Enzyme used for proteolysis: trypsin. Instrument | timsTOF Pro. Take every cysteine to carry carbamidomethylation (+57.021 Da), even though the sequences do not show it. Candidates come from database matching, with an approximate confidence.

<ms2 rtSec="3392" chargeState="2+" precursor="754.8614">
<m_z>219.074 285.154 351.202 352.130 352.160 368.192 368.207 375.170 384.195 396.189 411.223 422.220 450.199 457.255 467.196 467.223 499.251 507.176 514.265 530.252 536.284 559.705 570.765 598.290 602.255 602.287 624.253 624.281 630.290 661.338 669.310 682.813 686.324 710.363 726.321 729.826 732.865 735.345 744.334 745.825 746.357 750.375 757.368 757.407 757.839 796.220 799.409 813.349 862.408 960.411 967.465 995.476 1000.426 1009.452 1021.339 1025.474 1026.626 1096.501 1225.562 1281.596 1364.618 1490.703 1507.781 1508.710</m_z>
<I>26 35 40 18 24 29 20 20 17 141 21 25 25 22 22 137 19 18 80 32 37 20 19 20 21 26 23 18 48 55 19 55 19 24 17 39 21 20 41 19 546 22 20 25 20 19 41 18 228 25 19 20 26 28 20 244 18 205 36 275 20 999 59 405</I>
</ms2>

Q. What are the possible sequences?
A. QVGQAYNSFYGFK (0.99)

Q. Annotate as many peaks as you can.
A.
m/z 285.15: b(3)+
m/z 351.20: y(3)+
m/z 396.19: b(4)-NH3+
m/z 467.22: b(5)-NH3+
m/z 514.27: y(4)+
m/z 630.29: b(6)-NH3+
m/z 661.34: y(5)+
m/z 744.33: b(7)-NH3+
m/z 746.36: p-NH3++
m/z 862.41: y(7)+
m/z 967.47: a(9)+
m/z 995.48: b(9)+
m/z 1025.47: y(8)+
m/z 1096.50: y(9)+
m/z 1281.60: y(11)+
m/z 1508.71: p+

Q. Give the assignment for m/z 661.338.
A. The peak at m/z 661.338 belongs to y(5)+, i.e. the last 5 residues (FYGFK), charge 1+.

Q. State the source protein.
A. TonB-linked outer membrane protein, SusC/RagA family (SAMN05444388_101374, A0A1M5GE35), residues 817 to 829.

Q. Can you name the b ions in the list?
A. b3 and b9.

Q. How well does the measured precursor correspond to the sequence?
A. m/z (calc) = 754.8621; error = -0.9 ppm.